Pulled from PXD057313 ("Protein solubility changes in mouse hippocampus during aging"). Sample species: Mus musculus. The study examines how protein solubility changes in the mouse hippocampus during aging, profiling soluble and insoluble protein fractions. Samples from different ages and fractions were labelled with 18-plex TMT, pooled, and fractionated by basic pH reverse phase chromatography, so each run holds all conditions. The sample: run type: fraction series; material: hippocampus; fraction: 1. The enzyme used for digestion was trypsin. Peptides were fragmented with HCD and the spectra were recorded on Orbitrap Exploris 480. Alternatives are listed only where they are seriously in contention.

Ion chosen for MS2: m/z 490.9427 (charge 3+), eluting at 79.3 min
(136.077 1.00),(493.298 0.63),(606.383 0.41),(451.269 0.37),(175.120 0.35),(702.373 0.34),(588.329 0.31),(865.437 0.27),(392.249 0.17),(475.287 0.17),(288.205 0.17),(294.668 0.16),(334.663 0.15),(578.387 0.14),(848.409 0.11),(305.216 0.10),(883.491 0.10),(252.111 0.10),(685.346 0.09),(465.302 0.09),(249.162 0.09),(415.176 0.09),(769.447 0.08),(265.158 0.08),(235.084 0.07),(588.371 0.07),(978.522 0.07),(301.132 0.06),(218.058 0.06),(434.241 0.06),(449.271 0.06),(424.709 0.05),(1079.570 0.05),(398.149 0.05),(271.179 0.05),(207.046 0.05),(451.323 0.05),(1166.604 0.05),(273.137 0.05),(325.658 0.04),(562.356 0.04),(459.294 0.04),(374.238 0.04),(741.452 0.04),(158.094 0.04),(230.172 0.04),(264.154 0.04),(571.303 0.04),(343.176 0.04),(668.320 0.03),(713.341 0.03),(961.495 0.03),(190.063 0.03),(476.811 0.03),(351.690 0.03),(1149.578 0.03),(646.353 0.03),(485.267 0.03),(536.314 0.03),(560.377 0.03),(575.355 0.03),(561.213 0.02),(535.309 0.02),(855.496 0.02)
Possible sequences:
1. (tmtpro)-STLYNHYLR (99%)
Molecular formula: C61[13C]7H104N16[15N]2O18
Precursor mass error: +7.5 ppm
Explained intensity: 83%
Backbone bonds with an ion: 8 of 8
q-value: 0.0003
Neutral mass: 1469.806 Da
Ions assigned: 136.077 is imm. Y, 158.094 is y1-NH3+, 175.120 is y1+, 252.111 is internal NH, 271.179 is y2-NH3+, 273.137 is internal HY-CO, 288.205 is y2+, 294.668 is y4++, 301.132 is internal HY, 305.216 is tag ion, 343.176 is y5-NH3++, 351.690 is y5++, 392.249 is b1+, 415.176 is internal YNH, 424.709 is y6-NH3++, 434.241 is y3-NH3+, 451.269 is y3+, 465.302 is a2+, 475.287 is b2-H2O+, 485.267 is p-NH3+++, 493.298 is b2+, 571.303 is y4-NH3+, 578.387 is a3+, 588.329 is y4+, 588.371 is b3-H2O+, 606.383 is b3+, 685.346 is y5-NH3+, 702.373 is y5+, 741.452 is a4+, 769.447 is b4+, 848.409 is y6-NH3+, 855.496 is a5+, 865.437 is y6+, 883.491 is b5+, 961.495 is y7-NH3+, 978.522 is y7+, 1079.570 is y8+